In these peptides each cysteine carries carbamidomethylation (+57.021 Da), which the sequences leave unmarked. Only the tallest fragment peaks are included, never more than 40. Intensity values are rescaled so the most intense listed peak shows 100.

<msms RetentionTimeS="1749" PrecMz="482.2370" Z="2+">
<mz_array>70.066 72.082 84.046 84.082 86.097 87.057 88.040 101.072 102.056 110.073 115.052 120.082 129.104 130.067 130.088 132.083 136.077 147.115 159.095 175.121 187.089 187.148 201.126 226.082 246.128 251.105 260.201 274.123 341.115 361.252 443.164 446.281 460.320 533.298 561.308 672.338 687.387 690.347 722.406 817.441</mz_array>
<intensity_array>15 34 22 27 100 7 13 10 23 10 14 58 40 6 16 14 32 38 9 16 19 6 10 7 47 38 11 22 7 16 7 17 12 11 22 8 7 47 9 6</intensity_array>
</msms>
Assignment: SWEDALSR
Match confidence: 98%
Modifications: none; Chemical formula: C41H62N12O15; Error: +14.2 ppm; Bonds covered: 4 of 7; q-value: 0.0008; From protein: NADH-ubiquinone oxidoreductase 75 kDa subunit, mitochondrial (NDUFS1, P28331); Residues: 318-325; Measured neutral mass: 962.459 Da; Peptide ends: one end was not made by the enzyme
What each peak is: 175.12 (y(1)); 446.28 (y(4)); 561.31 (y(5)); 690.35 (y(6)); 274.12 (b(2)); 672.34 (y(6)-18); 246.13 (a(2)); 84.05 (E-18 immonium); 86.10 (L/I immonium); 88.04 (D immonium); 102.06 (E immonium); 159.10 (W immonium)

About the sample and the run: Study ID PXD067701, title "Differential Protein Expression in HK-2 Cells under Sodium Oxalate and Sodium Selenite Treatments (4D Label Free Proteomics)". Biological source: Homo sapiens. Sample details: strain: HK-2; material: cells; treatment: sodium oxalate. Digestion: trypsin. MS2 spectra: HCD, acquired on Q Exactive.